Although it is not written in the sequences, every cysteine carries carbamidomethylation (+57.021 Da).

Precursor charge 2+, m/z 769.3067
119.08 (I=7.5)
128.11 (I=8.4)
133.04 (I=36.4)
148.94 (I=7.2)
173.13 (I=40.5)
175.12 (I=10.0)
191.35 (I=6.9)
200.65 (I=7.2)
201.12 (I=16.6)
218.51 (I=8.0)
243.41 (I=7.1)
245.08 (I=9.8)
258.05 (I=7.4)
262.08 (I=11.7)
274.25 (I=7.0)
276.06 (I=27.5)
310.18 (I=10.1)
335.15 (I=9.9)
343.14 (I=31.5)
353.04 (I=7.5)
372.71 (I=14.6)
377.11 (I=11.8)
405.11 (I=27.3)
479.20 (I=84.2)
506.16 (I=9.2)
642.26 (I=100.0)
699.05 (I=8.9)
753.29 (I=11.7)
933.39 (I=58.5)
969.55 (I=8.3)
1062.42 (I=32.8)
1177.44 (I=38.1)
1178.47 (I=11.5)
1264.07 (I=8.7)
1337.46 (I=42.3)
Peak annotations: 175.12 (y1+), 335.15 (y2+), 479.20 (y4+), 642.26 (y5+), 933.39 (y7+), 1062.42 (y8+), 1177.44 (y9+), 1337.46 (y10+), 201.12 (b2+), 753.29 (y6-NH3+), 343.14 (b3-H2O+), 173.13 (a2+), 245.08 (internal DE), 262.08 (internal TC), 276.06 (internal CD), 377.11 (internal TCD), 405.11 (internal CDE), 506.16 (internal TCDE), 133.04 (Imm-C(cam))
Candidate peptides:
1. VTCDEYQYGSCR | 99%
Modifications: only the fixed ones | Precursor mass error: +1.0 ppm | Explained intensity: 82% | Bond coverage: 8 of 11 | Observed mass: 1536.599 Da

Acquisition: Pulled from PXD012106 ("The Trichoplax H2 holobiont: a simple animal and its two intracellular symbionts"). The sample comes from Trichoplax sp. H2. Experimental condition: material: whole animals. The peptides result from digestion with trypsin. Instrument: Q Exactive; fragmentation: HCD.